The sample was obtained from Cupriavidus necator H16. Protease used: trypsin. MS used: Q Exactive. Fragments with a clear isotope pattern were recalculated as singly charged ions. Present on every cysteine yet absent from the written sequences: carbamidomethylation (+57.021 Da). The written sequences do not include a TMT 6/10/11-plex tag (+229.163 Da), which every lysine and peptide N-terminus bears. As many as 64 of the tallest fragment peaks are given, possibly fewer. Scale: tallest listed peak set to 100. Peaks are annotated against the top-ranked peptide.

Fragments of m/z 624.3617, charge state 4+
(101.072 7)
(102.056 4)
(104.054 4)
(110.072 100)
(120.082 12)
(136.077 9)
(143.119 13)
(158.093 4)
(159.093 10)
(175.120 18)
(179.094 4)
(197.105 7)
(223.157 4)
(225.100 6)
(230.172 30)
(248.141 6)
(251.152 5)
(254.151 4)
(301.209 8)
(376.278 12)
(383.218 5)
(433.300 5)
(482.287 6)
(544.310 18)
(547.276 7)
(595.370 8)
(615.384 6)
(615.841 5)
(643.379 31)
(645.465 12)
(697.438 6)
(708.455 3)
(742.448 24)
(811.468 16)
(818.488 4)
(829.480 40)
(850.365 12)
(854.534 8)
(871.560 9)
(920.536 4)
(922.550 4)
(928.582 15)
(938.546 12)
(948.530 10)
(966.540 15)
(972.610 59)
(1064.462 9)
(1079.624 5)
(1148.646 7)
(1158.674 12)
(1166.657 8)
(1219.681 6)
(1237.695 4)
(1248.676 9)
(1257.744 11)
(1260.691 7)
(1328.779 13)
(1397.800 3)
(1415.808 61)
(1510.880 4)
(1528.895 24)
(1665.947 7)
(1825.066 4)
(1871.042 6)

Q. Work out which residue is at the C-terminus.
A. K, that is, lysine.

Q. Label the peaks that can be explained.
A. 376.278 is y1 +K | 645.465 is y3 +LR | 871.560 is y5 +PE | 972.610 is y6 +T | 1158.674 is y8 +AD | 1257.744 is y9 +V | 1328.779 is y10 +A | 1415.808 is y11 +S | 1528.895 is y12 +L | 1665.947 is y13 +H | 301.209 is b1 +A | 544.310 is b3 +WG | 643.379 is b4 +V | 742.448 is b5 +V | 829.480 is b6 +S | 966.540 is b7 +H | 1079.624 is b8 +L | 1166.657 is b9 +S | 1237.695 is b10 +A | 854.534 is y5-NH3 | 1397.800 is y11-H2O | 1510.880 is y12-H2O | 811.468 is b6-H2O | 948.530 is b7-H2O | 1148.646 is b9-H2O | 1219.681 is b10-H2O | 615.384 is a4 | 938.546 is a7 | 197.105 is int SH-CO | 223.157 is int HL-CO | 225.100 is int SH | 251.152 is int HL | 102.056 is imm E | 110.072 is imm H | 159.093 is imm W | 230.172 is intact tag

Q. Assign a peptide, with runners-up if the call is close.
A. AWGVVSHLSAVADTPELRK (prob. 99%)

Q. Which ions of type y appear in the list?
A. y1, y3, y5, y6, y8, y9, y10, y11, y12 and y13.

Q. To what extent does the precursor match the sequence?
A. The m/z should be 624.3600 in theory, so the error is +2.7 ppm.